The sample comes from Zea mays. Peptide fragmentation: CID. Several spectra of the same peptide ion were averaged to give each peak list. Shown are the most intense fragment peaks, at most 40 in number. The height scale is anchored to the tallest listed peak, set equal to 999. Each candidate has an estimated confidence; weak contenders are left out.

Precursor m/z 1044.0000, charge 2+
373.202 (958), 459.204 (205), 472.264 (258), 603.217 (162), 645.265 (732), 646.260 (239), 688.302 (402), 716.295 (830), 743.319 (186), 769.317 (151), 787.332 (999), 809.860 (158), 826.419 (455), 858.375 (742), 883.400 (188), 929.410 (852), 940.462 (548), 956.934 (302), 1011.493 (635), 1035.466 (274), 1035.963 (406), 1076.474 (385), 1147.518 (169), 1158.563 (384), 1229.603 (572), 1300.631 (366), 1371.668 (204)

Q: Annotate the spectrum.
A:
y3	373.20
y4	472.26
y7	826.42
y8	940.46
y9	1011.49
y10	1158.56
y11	1229.60
y12	1300.63
y13	1371.67
b4	459.20
b6	645.27
b7	716.30
b8	787.33
b9	858.38
b10	929.41
b11	1076.47
b12	1147.52
b8-H2O	769.32
a7	688.30
prec-NH3 2+	1035.47
b6 isotope	646.26
prec-NH3 2+ isotope	1035.96

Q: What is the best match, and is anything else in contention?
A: DEITDAAAAAFANPEQVPEK
Assignment confidence: 99%